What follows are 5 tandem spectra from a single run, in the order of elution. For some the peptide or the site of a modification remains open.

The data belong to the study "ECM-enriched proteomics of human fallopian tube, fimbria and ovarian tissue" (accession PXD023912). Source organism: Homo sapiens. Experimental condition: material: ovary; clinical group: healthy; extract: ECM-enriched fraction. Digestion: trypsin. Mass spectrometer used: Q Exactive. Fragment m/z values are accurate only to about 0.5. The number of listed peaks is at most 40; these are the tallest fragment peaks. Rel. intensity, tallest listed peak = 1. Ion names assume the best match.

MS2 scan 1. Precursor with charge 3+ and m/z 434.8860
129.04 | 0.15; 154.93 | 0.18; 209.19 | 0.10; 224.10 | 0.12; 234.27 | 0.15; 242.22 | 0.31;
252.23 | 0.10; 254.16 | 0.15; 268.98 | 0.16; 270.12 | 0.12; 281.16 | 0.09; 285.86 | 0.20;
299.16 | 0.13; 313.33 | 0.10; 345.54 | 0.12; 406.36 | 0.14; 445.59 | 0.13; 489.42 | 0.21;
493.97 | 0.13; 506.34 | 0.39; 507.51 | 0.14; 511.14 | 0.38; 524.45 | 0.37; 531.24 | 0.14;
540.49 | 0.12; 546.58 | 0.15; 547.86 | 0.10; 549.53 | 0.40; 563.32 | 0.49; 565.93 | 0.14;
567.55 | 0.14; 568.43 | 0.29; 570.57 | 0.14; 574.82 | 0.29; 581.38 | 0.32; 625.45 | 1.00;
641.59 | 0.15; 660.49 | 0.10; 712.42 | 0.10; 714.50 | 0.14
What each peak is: y6 (568.43), y7 (625.45), y7²⁺ (313.33), y13²⁺ (574.82), b3 (242.22), b4 (299.16), b6 (524.45), b7 (581.38), b6-H2O (506.34), b7-H2O (563.32), b6-H2O+i (507.51)
Possible peptides:
- GPSGPQGPGGPP(ox)GPK (confidence 65%)
- something else (confidence 35%)

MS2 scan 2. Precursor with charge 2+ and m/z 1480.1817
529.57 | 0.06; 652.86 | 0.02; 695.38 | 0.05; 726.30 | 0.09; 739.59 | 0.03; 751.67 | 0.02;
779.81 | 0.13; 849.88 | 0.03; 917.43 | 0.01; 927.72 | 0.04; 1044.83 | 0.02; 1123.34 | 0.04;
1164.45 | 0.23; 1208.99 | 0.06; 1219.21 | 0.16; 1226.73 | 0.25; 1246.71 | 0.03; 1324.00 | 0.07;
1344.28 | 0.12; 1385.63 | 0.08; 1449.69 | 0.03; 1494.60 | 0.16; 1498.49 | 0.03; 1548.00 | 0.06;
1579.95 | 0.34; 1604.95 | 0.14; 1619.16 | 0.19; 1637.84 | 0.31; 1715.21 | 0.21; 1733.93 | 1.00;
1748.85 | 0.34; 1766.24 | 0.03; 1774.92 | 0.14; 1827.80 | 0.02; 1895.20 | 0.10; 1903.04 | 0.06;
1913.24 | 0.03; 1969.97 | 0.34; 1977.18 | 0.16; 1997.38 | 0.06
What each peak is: y10 (927.72), y13 (1226.73), y18 (1637.84), y21 (1969.97), b18 (1548.00), b19 (1604.95), b20 (1733.93), y8-H2O (739.59), y19-NH3 (1748.85)
Possible peptides:
- GPP(ox)GAAGAP(ox)GPQGFQGPAGEP(ox)GEP(ox)GQTGPAGAR (confidence 30%)
- something else (confidence 70%)

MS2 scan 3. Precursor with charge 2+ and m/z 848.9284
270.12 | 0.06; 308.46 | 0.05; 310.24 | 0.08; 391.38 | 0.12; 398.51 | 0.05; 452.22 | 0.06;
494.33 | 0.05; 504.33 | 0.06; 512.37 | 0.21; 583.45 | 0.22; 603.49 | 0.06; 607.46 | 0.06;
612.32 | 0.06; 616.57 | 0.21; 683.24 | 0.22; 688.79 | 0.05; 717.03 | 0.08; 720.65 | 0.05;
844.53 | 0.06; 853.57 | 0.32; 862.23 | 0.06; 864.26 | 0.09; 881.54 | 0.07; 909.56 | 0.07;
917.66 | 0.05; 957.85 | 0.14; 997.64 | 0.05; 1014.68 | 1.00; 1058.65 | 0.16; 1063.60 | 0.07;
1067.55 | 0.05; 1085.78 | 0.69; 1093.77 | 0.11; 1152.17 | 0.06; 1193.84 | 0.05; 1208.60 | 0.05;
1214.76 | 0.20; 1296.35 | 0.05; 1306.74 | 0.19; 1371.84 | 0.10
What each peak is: y3 (391.38), y4 (504.33), y5 (603.49), y8 (917.66), y9 (1014.68), y10 (1085.78), y11 (1214.76), b6 (612.32), b7 (683.24), b12 (1193.84), b13 (1306.74), y9-NH3 (997.64), y10-H2O (1067.55)
Possible peptides:
- (carb)-GPGDLEAPSNLVISER (confidence 35%)
- something else (confidence 65%)

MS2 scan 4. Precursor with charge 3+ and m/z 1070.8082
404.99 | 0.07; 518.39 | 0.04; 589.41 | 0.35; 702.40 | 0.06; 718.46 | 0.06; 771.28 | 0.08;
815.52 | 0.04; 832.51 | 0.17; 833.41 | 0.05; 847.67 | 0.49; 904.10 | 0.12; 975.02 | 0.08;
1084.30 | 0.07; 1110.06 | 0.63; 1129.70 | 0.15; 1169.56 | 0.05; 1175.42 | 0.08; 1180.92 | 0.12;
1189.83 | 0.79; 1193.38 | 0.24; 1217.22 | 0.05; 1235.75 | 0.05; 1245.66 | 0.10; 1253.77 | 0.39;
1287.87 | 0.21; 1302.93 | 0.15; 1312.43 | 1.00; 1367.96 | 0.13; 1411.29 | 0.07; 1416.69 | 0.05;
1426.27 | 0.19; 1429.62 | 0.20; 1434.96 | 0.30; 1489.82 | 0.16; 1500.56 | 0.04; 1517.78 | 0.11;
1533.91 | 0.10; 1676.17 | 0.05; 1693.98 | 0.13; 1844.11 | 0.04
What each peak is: nothing assigned
Possible peptides: unassigned

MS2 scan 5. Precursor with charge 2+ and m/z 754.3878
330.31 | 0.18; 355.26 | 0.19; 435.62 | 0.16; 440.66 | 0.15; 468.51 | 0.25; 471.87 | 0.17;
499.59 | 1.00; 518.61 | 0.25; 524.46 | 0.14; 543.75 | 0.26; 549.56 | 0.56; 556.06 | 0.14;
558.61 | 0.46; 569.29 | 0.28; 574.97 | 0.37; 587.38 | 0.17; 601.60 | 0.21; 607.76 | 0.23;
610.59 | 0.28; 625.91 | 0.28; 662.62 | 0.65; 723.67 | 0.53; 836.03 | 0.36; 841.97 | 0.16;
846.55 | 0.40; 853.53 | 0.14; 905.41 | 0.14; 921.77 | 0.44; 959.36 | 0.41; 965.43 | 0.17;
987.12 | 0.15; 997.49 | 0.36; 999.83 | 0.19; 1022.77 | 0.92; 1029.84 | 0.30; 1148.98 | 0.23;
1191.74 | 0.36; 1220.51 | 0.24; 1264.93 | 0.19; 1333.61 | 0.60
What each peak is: y3 (435.62), y4 (549.56), y5 (662.62), y8 (921.77), y9 (1022.77), b6 (587.38), b9 (846.55), b12 (1220.51), b13 (1333.61), b4-H2O (355.26), b5-H2O (468.51)
Possible peptides:
- (carb)-GGNTLTGMALNFIR (confidence 85%)
- something else (confidence 15%)
Mass error: -0.2 ppm; Share of listed intensity explained: 36%; Cleavages seen: 7 of 13